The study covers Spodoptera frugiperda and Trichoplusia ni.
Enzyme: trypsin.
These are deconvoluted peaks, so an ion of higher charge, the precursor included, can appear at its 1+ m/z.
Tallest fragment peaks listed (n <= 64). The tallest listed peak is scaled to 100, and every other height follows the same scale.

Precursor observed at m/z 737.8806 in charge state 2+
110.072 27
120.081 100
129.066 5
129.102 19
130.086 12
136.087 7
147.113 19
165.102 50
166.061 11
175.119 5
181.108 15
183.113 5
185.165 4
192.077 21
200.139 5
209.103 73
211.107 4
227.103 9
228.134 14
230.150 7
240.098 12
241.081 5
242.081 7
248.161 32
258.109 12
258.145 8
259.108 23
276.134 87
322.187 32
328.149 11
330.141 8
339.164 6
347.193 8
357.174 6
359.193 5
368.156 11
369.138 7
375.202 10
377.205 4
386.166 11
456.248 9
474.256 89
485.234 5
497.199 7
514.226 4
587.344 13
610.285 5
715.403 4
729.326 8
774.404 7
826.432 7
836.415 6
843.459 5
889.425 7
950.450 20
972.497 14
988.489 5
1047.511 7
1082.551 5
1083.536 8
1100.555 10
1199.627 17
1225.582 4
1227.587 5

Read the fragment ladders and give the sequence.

Precursor m/z 737.8806, charge 2+, neutral mass 1473.747 Da.

We read the y series from the C-terminus, starting from water plus a proton (19.018):
y1 147.113: +128.095 = K
y2 248.161: +101.048 = T
y3 377.205: +129.044 = E
y4 474.256: +97.051 = P
y5 587.344: +113.088 = L/I
y6 715.403: +128.059 = Q
y7 843.459: +128.056 = Q
y8 972.497: +129.038 = E
y9 1100.555: +128.058 = Q
y10 1199.627: +99.072 = V
Step from the final y ion to the whole peptide (MH+): 275.13 = a gap, perhaps F + Q, or K + M(+15.99)

b ladder from the N-terminus, baseline proton = 1.007:
b2 276.134: +275.127 = a gap, perhaps F + Q, or K + M(+15.99)
b3 375.202: +99.068 = V
b ion 1227.587: +852.385 = a gap (residues unknown)
From the last b ion to the whole peptide (MH+ - H2O): 229.16 = a gap, perhaps K + T

Result: <gap 275.127>VQEQQLPETK, incomplete where a mass is shown. Mass does not tell L from I, so L stands for either.

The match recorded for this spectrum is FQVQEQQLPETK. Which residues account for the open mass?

- FQ: calculated 275.127, observed 275.127
The peptide's calculated mass is 1473.746 Da.

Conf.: confident, 99%
Peak identities:
m/z 120.081: F immonium
m/z 129.102: y1-H2O
m/z 130.086: y1-NH3
m/z 147.113: y1
m/z 200.139: internal QV-CO
m/z 227.103: internal PE
m/z 228.134: internal QV
m/z 230.150: y2-H2O
m/z 240.098: internal QE-H2O
m/z 248.161: y2
m/z 258.109: internal QE
m/z 259.108: b2-NH3
m/z 276.134: b2
m/z 328.149: internal PET
m/z 339.164: internal VQE-H2O
m/z 357.174: internal VQE
m/z 359.193: y3-H2O
m/z 368.156: internal QEQ-H2O
m/z 375.202: b3
m/z 377.205: y3
m/z 386.166: internal QEQ
m/z 456.248: y4-H2O
m/z 474.256: y4
m/z 485.234: internal QVQE
m/z 514.226: internal QEQQ
m/z 587.344: y5
m/z 715.403: y6
m/z 826.432: y7-NH3
m/z 843.459: y7
m/z 972.497: y8
m/z 1082.551: y9-H2O
m/z 1083.536: y9-NH3
m/z 1100.555: y9
m/z 1199.627: y10
m/z 1227.587: b10